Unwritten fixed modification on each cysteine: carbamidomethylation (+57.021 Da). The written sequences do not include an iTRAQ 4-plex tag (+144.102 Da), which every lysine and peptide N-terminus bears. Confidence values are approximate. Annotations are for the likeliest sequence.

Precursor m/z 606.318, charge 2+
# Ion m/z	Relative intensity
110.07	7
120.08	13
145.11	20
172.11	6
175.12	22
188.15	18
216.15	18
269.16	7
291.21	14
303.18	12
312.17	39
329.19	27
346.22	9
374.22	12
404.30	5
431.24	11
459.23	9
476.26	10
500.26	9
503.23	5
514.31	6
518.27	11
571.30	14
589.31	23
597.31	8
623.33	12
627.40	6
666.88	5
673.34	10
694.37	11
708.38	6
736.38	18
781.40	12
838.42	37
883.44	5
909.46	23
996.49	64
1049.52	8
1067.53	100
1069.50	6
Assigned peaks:
175.12 → y(1)
329.19 → y(3)
476.26 → y(4)
623.33 → y(5)
312.17 → y(5)^2+
694.37 → y(6)
781.40 → y(7)
838.42 → y(8)
909.46 → y(9)
996.49 → y(10)
216.15 → b(1)
303.18 → b(2)
374.22 → b(3)
431.24 → b(4)
518.27 → b(5)
589.31 → b(6)
736.38 → b(7)
883.44 → b(8)
459.23 → y(4)-NH3
500.26 → b(5)-H2O
571.30 → b(6)-H2O
188.15 → a(1)
346.22 → a(3)
708.38 → a(7)
597.31 → parent-H2O^2+
120.08 → Imm-F
145.11 → whole tag
Suggested sequence: ASAGSAFFPGR
Confidence: 99%
Lower-ranked matches: none
Mods: only the fixed ones
Molecular formula: C52[13C]3H82N15[15N]O15
Protein: Phenylalanine--tRNA ligase beta subunit (Farsb, Q9WUA2)
Residues: 537-547

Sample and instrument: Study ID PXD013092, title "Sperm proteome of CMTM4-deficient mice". Species of origin: Mus musculus. Experimental condition: material: sperm; itraq mix: Cmtm4 knockout and wild type. The proteins had been digested by trypsin. Recorded on Q Exactive.